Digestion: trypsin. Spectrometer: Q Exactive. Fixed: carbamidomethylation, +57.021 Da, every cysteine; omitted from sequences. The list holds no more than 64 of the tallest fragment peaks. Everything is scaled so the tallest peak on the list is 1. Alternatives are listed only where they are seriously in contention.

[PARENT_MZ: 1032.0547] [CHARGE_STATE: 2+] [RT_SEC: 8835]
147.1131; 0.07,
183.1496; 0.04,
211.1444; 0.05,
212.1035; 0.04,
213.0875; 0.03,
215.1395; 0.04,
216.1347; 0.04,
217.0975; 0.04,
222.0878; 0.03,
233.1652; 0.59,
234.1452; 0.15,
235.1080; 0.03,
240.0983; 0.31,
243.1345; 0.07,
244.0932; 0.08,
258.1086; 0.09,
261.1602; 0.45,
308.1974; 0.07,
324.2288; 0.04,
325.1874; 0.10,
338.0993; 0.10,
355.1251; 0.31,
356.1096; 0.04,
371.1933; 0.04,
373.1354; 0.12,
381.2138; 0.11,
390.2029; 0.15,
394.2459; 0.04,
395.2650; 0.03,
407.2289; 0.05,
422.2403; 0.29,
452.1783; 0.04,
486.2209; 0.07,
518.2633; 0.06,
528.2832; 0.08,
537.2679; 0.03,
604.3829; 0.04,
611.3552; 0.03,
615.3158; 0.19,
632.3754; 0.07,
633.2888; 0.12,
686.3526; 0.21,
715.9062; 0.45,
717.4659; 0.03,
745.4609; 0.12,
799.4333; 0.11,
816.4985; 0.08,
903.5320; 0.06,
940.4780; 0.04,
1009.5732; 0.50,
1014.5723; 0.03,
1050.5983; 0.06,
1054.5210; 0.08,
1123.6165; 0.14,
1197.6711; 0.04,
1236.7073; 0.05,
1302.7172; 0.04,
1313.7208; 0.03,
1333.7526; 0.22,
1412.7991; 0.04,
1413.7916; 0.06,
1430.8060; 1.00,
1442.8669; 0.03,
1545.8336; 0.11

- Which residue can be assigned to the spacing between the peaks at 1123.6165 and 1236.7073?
  Taking the difference yields 113.0908, in agreement with leucine or isoleucine (L/I), residue mass 113.0841.

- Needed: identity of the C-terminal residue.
  It is lysine (K).

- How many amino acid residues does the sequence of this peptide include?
  Number of residues: 18.

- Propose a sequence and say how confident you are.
    FLEQDPPLNPLLASFFSK - 90%

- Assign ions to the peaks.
  147.1131 (y1) | 183.1496 (internal PL-CO) | 211.1444 (internal PL) | 212.1035 (internal NP) | 213.0875 (internal DP) | 215.1395 (internal LE-CO) | 216.1347 (y2-H2O) | 217.0975 (internal SF-H2O) | 233.1652 (a2) | 234.1452 (y2) | 235.1080 (internal SF) | 240.0983 (internal EQ-H2O) | 243.1345 (internal LE) | 244.0932 (internal QD) | 258.1086 (internal EQ) | 261.1602 (b2) | 308.1974 (internal PPL) | 324.2288 (internal PLL) | 325.1874 (internal PLN) | 355.1251 (internal EQD-H2O) | 371.1933 (internal LEQ) | 373.1354 (internal EQD) | 381.2138 (y3) | 390.2029 (b3) | 395.2650 (internal PLLA) | 422.2403 (internal PPLN) | 486.2209 (internal LEQD) | 518.2633 (b4) | 528.2832 (y4) | 615.3158 (y5) | 632.3754 (internal PPLNPL) | 633.2888 (b5) | 686.3526 (y6) | 715.9062 (y13^2) | 799.4333 (y7) | 940.4780 (b8) | 1009.5732 (y9) | 1054.5210 (b9) | 1123.6165 (y10) | 1236.7073 (y11) | 1333.7526 (y12) | 1412.7991 (y13-H2O) | 1413.7916 (y13-NH3) | 1430.8060 (y13) | 1545.8336 (y14)

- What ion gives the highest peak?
  The signal at m/z 1430.8060 is annotated y13: the last 13 residues (PPLNPLLASFFSK), charge 1+.

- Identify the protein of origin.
  Protein phosphatase 6 regulatory subunit 2 (ppp6r2a, A0A8P4KSE6), residues 109 to 126.

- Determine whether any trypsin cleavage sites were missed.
  Missed cleavages: none.